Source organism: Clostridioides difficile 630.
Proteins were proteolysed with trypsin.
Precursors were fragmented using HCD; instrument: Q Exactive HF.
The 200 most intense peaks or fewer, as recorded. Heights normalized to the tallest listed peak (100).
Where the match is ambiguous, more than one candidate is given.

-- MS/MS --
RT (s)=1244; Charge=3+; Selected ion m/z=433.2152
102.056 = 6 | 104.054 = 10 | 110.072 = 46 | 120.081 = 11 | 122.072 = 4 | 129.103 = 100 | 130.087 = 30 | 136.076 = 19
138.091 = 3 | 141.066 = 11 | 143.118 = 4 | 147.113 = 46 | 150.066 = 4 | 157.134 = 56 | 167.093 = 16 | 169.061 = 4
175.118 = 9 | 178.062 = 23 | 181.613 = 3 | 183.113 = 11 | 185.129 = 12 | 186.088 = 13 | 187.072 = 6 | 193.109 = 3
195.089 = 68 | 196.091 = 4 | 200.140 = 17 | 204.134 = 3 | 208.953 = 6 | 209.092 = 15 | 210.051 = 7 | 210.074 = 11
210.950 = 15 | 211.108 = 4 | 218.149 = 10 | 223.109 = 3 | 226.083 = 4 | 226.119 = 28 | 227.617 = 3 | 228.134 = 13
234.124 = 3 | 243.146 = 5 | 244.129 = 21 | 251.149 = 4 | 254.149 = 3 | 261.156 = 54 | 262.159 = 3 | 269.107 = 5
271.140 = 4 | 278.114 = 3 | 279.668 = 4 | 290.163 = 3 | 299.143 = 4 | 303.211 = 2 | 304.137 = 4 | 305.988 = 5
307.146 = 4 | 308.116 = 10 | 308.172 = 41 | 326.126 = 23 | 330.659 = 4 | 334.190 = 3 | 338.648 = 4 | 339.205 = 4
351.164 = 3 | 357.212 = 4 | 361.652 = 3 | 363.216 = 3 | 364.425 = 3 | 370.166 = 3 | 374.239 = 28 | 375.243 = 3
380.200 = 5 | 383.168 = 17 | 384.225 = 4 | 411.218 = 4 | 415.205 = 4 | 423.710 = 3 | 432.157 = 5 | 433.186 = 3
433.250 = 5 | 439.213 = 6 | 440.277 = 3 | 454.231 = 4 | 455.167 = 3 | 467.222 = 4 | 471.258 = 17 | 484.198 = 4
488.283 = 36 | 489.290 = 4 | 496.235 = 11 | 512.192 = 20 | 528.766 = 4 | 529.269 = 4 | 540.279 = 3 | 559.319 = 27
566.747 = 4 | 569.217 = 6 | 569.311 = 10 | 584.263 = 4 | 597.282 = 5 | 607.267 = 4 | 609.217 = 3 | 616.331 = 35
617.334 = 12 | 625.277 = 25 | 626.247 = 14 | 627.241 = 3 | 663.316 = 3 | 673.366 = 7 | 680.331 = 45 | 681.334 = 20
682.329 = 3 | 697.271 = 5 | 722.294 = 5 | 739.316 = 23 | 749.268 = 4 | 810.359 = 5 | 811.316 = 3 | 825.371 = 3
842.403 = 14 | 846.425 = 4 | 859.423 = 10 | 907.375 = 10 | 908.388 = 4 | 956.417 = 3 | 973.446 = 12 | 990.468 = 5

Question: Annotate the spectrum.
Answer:
mz,ion
102.056,imm E
104.054,imm M
110.072,imm H
129.103,y1-H2O
130.087,y1-NH3
143.118,a2
147.113,y1
211.108,b4-H2O^2+
243.146,y2-H2O
244.129,y2-NH3
261.156,y2
262.159,y2 isotope
290.163,b3-H2O
304.137,b6-H2O^2+
308.172,b3
326.126,int GHM
357.212,y3-NH3
361.652,b7-NH3^2+
370.166,b7^2+
374.239,y3
375.243,y3 isotope
411.218,a4
432.157,int MGEN
439.213,b4
471.258,y4-NH3
488.283,y4
489.290,y4 isotope
496.235,b5
559.319,y5
584.263,y11-NH3^2+
597.282,a6
607.267,b6-H2O
625.277,b6
673.366,y6
722.294,b7-NH3
739.316,b7
810.359,b8
842.403,y8-NH3
859.423,y8
907.375,b9-NH3
973.446,y9-NH3
990.468,y9

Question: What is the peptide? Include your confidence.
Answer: IGHMGENANLNK
Match probability: 0.99

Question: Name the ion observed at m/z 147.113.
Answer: Ion y1 is the peak at m/z 147.113: the last residue (K), charge 1+.

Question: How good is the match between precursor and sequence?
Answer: The theoretical m/z is 433.2154, which gives an error of -0.5 ppm.

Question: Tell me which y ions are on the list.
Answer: y1, y2, y3, y4, y5, y6, y8 and y9.